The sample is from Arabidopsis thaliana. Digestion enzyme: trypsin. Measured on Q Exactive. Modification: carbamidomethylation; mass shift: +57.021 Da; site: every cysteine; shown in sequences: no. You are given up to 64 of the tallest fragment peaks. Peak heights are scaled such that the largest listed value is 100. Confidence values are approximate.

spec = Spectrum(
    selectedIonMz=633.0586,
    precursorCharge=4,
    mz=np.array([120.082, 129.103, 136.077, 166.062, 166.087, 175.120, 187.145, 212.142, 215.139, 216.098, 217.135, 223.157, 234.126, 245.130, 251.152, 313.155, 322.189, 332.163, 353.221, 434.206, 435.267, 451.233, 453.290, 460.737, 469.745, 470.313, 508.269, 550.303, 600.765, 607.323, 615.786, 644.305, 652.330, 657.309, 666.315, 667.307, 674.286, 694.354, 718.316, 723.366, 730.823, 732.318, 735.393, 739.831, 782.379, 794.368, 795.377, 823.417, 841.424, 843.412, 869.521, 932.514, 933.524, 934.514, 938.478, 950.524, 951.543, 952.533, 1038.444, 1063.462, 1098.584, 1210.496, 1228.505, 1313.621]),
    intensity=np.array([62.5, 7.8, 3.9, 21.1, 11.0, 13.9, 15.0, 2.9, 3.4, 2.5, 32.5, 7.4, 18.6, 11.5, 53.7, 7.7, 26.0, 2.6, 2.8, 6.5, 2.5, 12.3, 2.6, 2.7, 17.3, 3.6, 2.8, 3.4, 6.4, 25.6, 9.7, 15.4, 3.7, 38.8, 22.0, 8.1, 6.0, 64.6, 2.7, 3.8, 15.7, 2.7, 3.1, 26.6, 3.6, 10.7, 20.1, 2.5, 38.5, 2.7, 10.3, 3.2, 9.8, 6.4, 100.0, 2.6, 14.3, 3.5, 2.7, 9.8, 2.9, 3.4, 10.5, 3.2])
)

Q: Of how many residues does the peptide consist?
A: A total of 22 residues.

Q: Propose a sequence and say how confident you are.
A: {"IHAWVQEHGGDTM(ox)IPFSGVFER": "almost certain"}

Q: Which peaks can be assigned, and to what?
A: y(1) at 175.120 | y(3) at 451.233 | y(4) at 550.303 | y(5) at 607.323 | y(6) at 694.354 | y(7) at 841.424 | y(8) at 938.478 | y(8)++ at 469.745 | b(2) at 251.152 | b(3) at 322.189 | b(4) at 508.269 | b(6) at 735.393 | b(11)++ at 615.786 | b(12)++ at 666.315 | b(13)++ at 739.831 | y(3)-NH3 at 434.206 | y(7)-H2O at 823.417 | y(8)-H2O++ at 460.737 | b(12)-H2O at 1313.621 | b(12)-H2O++ at 657.309 | b(13)-H2O++ at 730.823 | a(2) at 223.157 | PF-CO internal at 217.135 | PF internal at 245.130 | PFS internal at 332.163 | F immonium at 120.082

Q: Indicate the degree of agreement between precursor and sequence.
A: Error in ppm: +5.8 (calculated m/z 633.0549).

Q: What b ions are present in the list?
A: b2, b3, b4, b6, b11, b12 and b13.